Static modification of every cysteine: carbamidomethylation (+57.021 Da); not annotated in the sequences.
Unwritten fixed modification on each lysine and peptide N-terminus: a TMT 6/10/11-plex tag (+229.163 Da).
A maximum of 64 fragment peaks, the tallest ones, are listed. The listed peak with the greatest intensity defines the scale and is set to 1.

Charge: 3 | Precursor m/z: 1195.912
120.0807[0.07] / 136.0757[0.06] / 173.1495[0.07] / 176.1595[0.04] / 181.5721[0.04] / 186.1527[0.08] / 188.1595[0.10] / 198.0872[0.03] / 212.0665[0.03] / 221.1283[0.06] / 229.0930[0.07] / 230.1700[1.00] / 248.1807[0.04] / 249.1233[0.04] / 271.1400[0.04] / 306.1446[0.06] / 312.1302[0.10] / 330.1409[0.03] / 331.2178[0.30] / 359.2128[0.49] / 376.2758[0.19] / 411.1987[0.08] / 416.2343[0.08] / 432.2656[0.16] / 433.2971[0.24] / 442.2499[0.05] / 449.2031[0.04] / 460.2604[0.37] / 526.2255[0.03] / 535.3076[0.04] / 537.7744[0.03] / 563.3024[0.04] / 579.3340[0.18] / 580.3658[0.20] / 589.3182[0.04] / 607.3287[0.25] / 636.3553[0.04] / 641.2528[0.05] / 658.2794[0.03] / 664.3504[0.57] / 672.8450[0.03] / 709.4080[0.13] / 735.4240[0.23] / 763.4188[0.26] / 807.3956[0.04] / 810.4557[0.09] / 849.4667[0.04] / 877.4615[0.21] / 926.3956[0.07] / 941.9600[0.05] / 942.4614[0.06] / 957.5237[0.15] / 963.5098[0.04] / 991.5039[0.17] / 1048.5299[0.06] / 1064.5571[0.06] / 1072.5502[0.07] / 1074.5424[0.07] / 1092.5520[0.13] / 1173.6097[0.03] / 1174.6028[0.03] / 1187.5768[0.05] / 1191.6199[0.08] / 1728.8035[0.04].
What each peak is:
- y(1) +K, 376.2758
- y(2) +G, 433.2971
- y(3) +F, 580.3658
- y(4) +E, 709.4080
- y(5) +T, 810.4557
- y(6) +F, 957.5237
- y(7) +D, 1072.5502
- y(8) +D, 1187.5768
- b(1) +E, 359.2128
- b(2) +T, 460.2604
- b(3) +F, 607.3287
- b(4) +G, 664.3504
- b(5) +V, 763.4188
- b(6) +N, 877.4615
- b(7) +N, 991.5039
- b(8) +T, 1092.5520
- b(9) +V, 1191.6199
- b(2)-H2O, 442.2499
- b(3)-H2O, 589.3182
- b(8)-H2O, 1074.5424
- b(9)-H2O, 1173.6097
- b(9)-NH3, 1174.6028
- a(1), 331.2178
- a(2), 432.2656
- a(3), 579.3340
- a(4), 636.3553
- a(5), 735.4240
- a(6), 849.4667
- a(7), 963.5098
- a(8), 1064.5571
- int. TF-CO, 221.1283
- int. NN, 229.0930
- int. TF, 249.1233
- int. GVN, 271.1400
- int. TFG, 306.1446
- int. NNT-H2O, 312.1302
- int. NNT, 330.1409
- int. YGID, 449.2031
- int. PSSRDD, 658.2794
- immonium F, 120.0807
- immonium Y, 136.0757
- whole tag, 230.1700
Leading candidate: ETFGVNNTVYGIDAM[+15.9949]NPSSRDDFTEFGK [99%]
PTMs: oxidation on M15 | Calculated monoisotopic mass: 3584.7135 Da | Share of listed intensity explained: 85% | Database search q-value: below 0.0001 | Observed mass: 3584.714 Da | Stretches of unproven order: Y10-R20

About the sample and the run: The sample comes from Mus musculus. Recorded for this sample: strain: C57BL/6J background; material: hippocampus; time: postnatal day 20; extract: total proteome (phospho-enrichment flow-through), high-pH reversed-phase fraction; tmt mix: 5 control and 5 Ndr1/2 double knockout hippocampi; fraction: high-pH fraction 4. The digesting enzyme was trypsin. Run on Orbitrap Eclipse, fragmented with HCD.